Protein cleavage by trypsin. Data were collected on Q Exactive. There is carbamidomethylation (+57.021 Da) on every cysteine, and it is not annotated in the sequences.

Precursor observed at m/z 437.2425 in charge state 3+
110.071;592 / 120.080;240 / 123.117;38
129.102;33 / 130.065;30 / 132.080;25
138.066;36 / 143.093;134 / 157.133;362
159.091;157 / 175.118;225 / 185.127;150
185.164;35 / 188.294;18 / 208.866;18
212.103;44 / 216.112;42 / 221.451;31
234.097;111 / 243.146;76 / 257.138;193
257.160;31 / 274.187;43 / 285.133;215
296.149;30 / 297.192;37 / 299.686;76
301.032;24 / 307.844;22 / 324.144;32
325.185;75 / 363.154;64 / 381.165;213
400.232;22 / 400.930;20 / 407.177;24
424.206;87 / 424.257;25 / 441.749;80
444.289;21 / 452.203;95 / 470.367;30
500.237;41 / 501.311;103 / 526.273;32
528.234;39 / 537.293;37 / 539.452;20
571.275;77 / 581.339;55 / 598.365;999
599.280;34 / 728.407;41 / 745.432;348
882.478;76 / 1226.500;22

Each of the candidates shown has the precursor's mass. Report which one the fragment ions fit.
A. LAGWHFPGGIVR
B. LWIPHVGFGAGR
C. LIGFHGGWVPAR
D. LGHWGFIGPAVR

A: LAGWHFPGGIVR.

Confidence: very high
Fragment assignments: {"H immonium": 110.07, "F immonium": 120.08, "a2+": 157.13, "W immonium": 159.09, "y1+": 175.12, "b2+": 185.13, "internal PGG": 212.10, "internal HF-CO": 257.14, "y2-NH3+": 257.16, "y2+": 274.19, "internal HF": 285.13, "internal WH-CO": 296.15, "y6++": 299.69, "internal WH": 324.14, "internal PGGI": 325.19, "internal GWH": 381.17, "y8++": 441.75, "y4+": 444.29, "internal AGWH": 452.20, "y5+": 501.31, "y9-NH3++": 526.27, "internal GWHF": 528.23, "y6-NH3+": 581.34, "y6+": 598.37, "y7-NH3+": 728.41, "y7+": 745.43}